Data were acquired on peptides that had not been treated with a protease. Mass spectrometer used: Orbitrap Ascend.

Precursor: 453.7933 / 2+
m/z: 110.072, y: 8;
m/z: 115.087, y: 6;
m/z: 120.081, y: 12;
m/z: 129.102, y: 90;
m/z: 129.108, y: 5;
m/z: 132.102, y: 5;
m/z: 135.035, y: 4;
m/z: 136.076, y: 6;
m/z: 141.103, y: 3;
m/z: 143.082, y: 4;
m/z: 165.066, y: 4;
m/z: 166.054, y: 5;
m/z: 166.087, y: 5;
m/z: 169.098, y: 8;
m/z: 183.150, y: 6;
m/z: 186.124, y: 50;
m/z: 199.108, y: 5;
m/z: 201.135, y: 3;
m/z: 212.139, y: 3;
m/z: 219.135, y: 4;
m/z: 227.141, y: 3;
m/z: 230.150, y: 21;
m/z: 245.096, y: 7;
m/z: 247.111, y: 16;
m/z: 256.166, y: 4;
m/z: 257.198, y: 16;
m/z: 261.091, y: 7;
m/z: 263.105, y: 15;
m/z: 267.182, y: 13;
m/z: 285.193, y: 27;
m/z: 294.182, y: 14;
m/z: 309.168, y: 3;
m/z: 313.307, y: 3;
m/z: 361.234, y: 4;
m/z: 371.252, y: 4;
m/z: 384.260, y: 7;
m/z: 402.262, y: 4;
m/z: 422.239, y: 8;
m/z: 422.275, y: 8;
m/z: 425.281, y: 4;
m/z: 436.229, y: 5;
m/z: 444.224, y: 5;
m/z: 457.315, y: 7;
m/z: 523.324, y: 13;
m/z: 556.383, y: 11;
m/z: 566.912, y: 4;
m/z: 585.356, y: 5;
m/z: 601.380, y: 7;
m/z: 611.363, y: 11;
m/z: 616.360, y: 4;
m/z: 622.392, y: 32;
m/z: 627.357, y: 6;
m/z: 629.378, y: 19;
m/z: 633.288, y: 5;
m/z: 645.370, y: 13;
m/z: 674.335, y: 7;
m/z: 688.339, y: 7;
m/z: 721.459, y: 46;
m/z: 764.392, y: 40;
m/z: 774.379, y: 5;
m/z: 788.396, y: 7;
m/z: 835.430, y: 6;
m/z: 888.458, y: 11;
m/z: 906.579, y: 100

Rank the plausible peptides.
{"GKVVTKKF": 0.99}

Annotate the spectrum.
120.081 [imm(F)], 166.087 [y1], 169.098 [b2-NH3], 186.124 [b2], 257.198 [a3], 267.182 [b3-H2O], 285.193 [b3], 294.182 [y2], 361.234 [y6++], 371.252 [b7++], 384.260 [b4], 422.275 [y3], 425.281 [y7++], 457.315 [VTKK internal], 523.324 [y4], 622.392 [y5], 721.459 [y6], 906.579 [p]

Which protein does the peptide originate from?
Ribose-phosphate pyrophosphokinase 1 (PRPS1, P60891), residues 28 to 35; number of other genes with the same peptide: 2.

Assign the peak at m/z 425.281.
m/z 425.281: y7++, the last 7 residues (KVVTKKF), charge 2+.

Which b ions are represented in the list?
b2, b3, b4 and b7.

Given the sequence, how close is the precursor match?
The m/z calculates to 453.7922, so the error is +2.4 ppm.